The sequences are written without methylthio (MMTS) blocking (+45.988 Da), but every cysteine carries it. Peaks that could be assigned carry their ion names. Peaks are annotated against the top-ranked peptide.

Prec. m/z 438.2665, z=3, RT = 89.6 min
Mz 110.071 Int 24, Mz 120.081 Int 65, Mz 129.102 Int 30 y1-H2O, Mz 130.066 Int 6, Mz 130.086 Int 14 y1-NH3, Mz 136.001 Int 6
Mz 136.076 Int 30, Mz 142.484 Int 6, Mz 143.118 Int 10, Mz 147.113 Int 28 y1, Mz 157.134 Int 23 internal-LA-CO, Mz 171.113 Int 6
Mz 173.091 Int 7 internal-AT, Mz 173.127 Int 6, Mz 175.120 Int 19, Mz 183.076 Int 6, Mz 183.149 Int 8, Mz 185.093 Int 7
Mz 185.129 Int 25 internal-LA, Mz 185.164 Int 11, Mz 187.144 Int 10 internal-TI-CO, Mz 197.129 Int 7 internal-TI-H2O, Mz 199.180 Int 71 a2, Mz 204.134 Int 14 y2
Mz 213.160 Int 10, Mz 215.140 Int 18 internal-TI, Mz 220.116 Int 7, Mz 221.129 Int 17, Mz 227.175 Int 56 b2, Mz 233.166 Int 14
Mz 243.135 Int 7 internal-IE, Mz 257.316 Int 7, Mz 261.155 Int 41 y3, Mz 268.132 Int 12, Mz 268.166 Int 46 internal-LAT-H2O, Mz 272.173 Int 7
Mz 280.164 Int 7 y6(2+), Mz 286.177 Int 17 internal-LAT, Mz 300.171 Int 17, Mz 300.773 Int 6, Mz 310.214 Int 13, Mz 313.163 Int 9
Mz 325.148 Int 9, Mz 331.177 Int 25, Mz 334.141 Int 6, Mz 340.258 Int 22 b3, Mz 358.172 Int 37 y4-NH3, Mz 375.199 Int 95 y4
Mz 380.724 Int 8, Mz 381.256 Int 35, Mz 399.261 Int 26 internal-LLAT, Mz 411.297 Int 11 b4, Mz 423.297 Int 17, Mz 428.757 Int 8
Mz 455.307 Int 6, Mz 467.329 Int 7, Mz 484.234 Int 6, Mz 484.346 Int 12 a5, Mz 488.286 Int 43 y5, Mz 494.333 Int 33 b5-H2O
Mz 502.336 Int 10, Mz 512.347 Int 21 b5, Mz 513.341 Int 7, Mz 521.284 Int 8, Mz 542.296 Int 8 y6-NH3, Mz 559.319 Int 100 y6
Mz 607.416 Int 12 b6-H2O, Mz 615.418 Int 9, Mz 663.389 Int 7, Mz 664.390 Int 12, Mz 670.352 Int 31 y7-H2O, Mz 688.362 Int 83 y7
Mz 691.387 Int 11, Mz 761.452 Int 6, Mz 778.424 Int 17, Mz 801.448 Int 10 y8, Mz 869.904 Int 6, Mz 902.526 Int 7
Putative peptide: LLLATIEAINGGK (very high)
Mass error: +1.1 ppm
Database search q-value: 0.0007
From protein: Aldehyde dehydrogenase 1A1 (Aldh1a1, P51647)
Species: Rattus norvegicus

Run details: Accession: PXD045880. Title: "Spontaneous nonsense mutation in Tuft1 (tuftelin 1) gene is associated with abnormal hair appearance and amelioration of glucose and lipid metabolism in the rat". The sample originates from Rattus norvegicus. Protease for the digest: trypsin. Setup: Orbitrap Exploris 480, HCD.